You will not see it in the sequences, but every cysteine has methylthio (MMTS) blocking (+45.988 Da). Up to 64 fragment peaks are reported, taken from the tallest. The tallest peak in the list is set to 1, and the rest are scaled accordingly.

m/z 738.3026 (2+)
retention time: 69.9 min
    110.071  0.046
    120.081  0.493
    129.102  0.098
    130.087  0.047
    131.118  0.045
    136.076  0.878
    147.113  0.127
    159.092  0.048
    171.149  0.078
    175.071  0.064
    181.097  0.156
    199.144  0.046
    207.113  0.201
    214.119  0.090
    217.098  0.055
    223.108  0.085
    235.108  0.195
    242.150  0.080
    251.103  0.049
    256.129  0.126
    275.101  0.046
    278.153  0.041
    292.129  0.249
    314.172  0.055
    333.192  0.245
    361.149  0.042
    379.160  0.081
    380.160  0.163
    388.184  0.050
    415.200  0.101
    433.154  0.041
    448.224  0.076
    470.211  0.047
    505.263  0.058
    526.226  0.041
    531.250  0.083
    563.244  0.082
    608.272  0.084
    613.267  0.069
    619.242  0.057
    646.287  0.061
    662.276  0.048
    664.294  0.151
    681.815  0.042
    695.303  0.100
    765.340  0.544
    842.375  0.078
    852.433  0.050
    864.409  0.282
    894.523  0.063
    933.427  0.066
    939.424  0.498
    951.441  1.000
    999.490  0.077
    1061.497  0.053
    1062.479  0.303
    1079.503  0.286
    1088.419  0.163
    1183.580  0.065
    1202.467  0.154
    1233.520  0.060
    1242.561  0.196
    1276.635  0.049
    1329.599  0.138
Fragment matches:
y1 +K 147.113
y2 +M 278.153
y5 +SQD 608.272
y6 +S 695.303
y7 +F 842.375
y8 +P 939.424
y8++ 470.211
y9 +C 1088.419
y10 +N 1202.467
b2 +SS 175.071
b4 +VN 388.184
y1-H2O 129.102
y1-NH3 130.087
b3-H2O 256.129
PFSSQD internal 662.276
F immonium 120.081
Top hit: SSVNCPFSSQDMK [99%]
PTMs: only the fixed ones
Formula: C59H94N16O22S3
Theoretical neutral mass: 1474.5891 Da
Precursor mass error: +1.1 ppm
Intensity explained: 24%
Backbone bonds with an ion: 9 of 12
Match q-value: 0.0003
Protein match: ATP-dependent RNA helicase A (Dhx9, A0A8I6ABZ7)
Protein positions: 1028-1040
Protein's organism: Rattus norvegicus

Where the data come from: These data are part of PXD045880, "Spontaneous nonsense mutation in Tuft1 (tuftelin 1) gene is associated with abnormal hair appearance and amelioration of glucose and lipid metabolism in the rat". The biological material was derived from Rattus norvegicus. The sample: strain: BXH6 recombinant inbred; material: liver; genotype: Tuft1 nonsense mutant. Proteins were digested with trypsin. MS2 spectra: HCD, acquired on Orbitrap Exploris 480.